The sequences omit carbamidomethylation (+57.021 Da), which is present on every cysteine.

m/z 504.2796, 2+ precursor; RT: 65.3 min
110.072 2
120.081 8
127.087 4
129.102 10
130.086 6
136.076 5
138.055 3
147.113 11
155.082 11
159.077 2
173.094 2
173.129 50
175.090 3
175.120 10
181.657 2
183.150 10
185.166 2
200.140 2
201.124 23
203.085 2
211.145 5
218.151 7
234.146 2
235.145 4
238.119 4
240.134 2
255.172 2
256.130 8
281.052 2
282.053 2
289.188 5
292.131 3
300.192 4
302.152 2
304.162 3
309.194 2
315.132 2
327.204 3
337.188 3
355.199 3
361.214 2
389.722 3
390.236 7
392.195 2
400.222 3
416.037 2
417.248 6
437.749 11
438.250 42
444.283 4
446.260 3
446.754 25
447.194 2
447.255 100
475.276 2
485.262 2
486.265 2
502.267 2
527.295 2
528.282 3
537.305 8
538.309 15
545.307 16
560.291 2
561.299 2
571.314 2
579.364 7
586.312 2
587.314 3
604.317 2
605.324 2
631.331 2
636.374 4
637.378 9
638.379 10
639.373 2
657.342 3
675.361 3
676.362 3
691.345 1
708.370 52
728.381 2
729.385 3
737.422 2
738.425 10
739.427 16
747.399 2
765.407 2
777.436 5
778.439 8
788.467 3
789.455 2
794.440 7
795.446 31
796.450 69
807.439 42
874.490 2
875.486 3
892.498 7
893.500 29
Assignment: SLVYQLER
Estimated probability: 99%
Modifications: none | Elemental formula: C45H74N12O14 | Share of listed intensity explained: 26% | Backbone bonds with an ion: 6 of 7 | Protein match: Uncharacterized protein Rv2567 (Rv2567, P9WL97) | Species: Mycobacterium tuberculosis | Precursor neutral mass: 1006.545 Da | Order not fixed by the main ion series: S1-L2
Annotated peaks:
- y5, 708.37
- a2, 173.13
- y6, 807.44
- b2, 201.12
- y4, 545.31
- y1, 175.12
- y3, 417.25
- Imm-Y, 136.08
- b3, 300.19
- y4-NH3, 528.28
- y3-NH3, 400.22
- y2, 304.16
- y4-H2O, 527.30
- y5-NH3, 691.35
Probably co-isolated: LPGTVFTAAK, 2+, precursor 502.79. Ions: y1 147.11, b2 211.15, y2 218.15, y3 289.19, y4 390.24, y5 537.31, y6 636.37, y7 737.42, y8 794.44

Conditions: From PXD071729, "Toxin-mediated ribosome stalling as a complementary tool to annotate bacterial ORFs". Sample origin: Mycobacterium tuberculosis H37Rv. For digestion, trypsin was used. Run on Orbitrap Eclipse.